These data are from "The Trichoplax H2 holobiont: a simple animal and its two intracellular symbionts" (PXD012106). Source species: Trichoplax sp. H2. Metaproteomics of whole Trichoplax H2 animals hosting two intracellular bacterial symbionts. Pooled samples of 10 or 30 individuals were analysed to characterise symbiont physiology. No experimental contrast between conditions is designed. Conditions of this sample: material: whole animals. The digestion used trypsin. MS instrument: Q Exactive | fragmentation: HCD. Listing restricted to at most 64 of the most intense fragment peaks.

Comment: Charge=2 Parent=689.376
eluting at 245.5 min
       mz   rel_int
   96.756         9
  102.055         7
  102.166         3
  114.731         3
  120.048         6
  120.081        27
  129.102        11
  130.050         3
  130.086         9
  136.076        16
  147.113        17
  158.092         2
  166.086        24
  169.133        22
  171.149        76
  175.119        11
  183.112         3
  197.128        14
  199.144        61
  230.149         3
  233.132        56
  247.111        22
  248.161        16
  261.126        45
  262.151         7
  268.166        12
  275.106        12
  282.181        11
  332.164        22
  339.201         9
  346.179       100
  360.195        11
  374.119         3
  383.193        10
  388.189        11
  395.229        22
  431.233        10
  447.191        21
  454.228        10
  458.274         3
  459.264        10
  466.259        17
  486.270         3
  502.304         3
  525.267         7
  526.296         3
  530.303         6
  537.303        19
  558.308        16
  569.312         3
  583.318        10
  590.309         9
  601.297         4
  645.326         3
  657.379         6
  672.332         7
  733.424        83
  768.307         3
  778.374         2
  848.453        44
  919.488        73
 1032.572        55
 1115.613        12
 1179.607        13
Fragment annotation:
y1 +K	147.113
y2 +T	248.161
y3 +F	395.229
y5 +AA	537.303
y7 +PV	733.424
y8 +D	848.453
y9 +A	919.488
y10 +L	1032.572
y11 +M(ox)	1179.607
y11²⁺	590.309
b2 +VV	199.144
b3 +M(ox)	346.179
b4 +L	459.264
b5 +A	530.303
b6 +D	645.326
y1-H2O	129.102
y1-NH3	130.086
y2-H2O	230.149
y11-CH4SO	1115.613
y11-CH4SO²⁺	558.308
b3-CH4SO	282.181
a2	171.149
a5	502.304
p-CH4SO²⁺	657.379
internal-PV-CO	169.133
internal-PV	197.128
internal-M(ox)L-CO	233.132
internal-VM(ox)	247.111
internal-M(ox)L	261.126
internal-PVA	268.166
internal-M(ox)LA	332.164
internal-PVAA	339.201
internal-VM(ox)L	360.195
internal-ADPV	383.193
internal-VM(ox)LA	431.233
internal-M(ox)LAD	447.191
internal-PVAAF	486.270
imm F	120.081
Sequences that fit:
  VVM(ox)LADPVAAFTK - 99%
Chemical formula: C63H104N14O18S
Calculated monoisotopic mass: 1376.7374 Da
Matched intensity: 83%
Source protein: Peroxiredoxin-5 (TRIADDRAFT_49711, B3RLY4)
Residues whose order the peaks leave open: P7-V8